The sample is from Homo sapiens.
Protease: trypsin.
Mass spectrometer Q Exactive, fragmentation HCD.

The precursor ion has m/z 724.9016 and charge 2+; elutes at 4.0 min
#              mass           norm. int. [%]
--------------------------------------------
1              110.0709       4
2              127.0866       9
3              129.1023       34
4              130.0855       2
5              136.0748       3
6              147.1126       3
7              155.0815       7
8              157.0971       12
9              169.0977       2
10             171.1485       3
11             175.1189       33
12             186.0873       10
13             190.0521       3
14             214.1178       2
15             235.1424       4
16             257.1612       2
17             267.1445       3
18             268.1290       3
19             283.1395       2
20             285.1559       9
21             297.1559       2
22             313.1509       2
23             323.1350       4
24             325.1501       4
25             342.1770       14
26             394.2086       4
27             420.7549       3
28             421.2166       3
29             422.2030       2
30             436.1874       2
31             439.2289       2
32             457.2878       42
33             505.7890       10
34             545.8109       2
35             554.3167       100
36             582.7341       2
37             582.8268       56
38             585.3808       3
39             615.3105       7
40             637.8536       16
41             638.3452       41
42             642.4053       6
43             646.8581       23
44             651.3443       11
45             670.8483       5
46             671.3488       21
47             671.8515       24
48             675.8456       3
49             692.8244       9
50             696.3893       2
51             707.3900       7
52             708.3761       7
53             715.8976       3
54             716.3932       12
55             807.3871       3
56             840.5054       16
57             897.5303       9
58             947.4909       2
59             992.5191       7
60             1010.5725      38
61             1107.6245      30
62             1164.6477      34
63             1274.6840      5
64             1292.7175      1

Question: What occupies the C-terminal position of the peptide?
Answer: R = arginine.

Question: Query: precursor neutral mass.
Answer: It comes to 1447.789 Da, via (m/z − 1.00728) × 2.

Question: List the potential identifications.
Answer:
1) GVQGPP[Oxidation]GPTGKPGKR, 90%

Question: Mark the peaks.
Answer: 127.0866 int(GP-CO); 129.1023 a2; 155.0815 int(GP); 157.0971 b2; 175.1189 y1; 186.0873 int(QG); 257.1612 a3; 267.1445 b3-H2O; 268.1290 b3-NH3; 283.1395 int(QGP); 285.1559 b3; 313.1509 int(GPTG); 325.1501 b4-NH3; 342.1770 b4; 420.7549 y8^2; 421.2166 b5-H2O; 422.2030 b5-NH3; 439.2289 b5; 457.2878 y4; 505.7890 y10^2; 554.3167 y11^2; 582.8268 y12^2; 585.3808 y5; 638.3452 y13-NH3^2; 642.4053 y6; 646.8581 y13^2; 696.3893 y14^2; 715.8976 prec-H2O^2; 716.3932 prec-NH3^2; 840.5054 y8; 897.5303 y9; 992.5191 b11; 1010.5725 y10; 1107.6245 y11; 1164.6477 y12; 1274.6840 b14; 1292.7175 y13

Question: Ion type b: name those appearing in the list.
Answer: b2, b3, b4, b5, b11 and b14.

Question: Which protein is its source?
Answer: Collagen alpha-1(XI) chain (COL11A1, P12107), residues 565 to 579.